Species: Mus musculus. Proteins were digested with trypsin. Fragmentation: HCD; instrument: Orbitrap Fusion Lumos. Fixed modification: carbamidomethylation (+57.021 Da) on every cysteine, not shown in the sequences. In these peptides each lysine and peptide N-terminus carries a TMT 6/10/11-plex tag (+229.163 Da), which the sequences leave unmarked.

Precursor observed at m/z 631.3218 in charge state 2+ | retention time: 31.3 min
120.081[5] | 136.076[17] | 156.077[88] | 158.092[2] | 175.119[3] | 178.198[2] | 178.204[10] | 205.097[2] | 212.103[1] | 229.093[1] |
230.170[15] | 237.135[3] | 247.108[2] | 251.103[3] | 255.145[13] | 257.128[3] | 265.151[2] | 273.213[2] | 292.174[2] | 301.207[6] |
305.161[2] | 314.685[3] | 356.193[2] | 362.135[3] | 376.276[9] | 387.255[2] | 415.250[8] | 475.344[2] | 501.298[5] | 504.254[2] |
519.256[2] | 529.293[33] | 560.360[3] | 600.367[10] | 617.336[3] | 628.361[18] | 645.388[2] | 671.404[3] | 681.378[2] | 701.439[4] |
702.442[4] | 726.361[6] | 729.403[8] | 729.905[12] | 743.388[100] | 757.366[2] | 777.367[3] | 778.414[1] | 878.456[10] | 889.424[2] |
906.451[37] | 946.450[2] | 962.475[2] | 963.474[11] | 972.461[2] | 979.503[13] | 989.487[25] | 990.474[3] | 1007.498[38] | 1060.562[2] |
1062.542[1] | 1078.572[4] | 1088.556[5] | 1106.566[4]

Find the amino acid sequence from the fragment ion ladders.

The precursor at m/z 631.3218, charge 2+, has a neutral mass of 1260.629 Da.

For the y series, read from the C-terminus and start from water plus a proton (19.018):
y1 156.077: +137.059 = H
y2 255.145: +99.068 = V
y3 356.193: +101.048 = T
y4 519.256: +163.063 = Y
Gap from the last y ion to MH+: 742.38 = residues not identified by this step

b series (read from the N-terminus; start 1.007, a proton):
b1 301.207: +300.200 = A with the terminal +229.16
b2 415.250: +114.043 = N
b3 529.293: +114.043 = N
b4 628.361: +99.068 = V
b5 743.388: +115.027 = D
b6 906.451: +163.063 = Y
b7 1007.498: +101.047 = T
b8 1106.566: +99.068 = V
Remainder from the last b ion to MH+ minus water: 137.06 = H

The match is the peptide ANNVDYTVH. Its calculated mass is 1260.630 Da.

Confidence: secure
Fragment assignments: immonium Y = 136.08; y1 = 156.08; int(NN) = 229.09; whole tag = 230.17; y2-H2O = 237.14; y2 = 255.15; a1 = 273.21; b1 = 301.21; y3 = 356.19; a2 = 387.26; b2 = 415.25; a3 = 501.30; y4 = 519.26; b3 = 529.29; a4 = 600.37; b4 = 628.36; b5-NH3 = 726.36; b5 = 743.39; a6 = 878.46; b6-NH3 = 889.42; b6 = 906.45; a7 = 979.50; b7-H2O = 989.49; b7-NH3 = 990.47; b7 = 1007.50; a8 = 1078.57; b8-H2O = 1088.56; b8 = 1106.57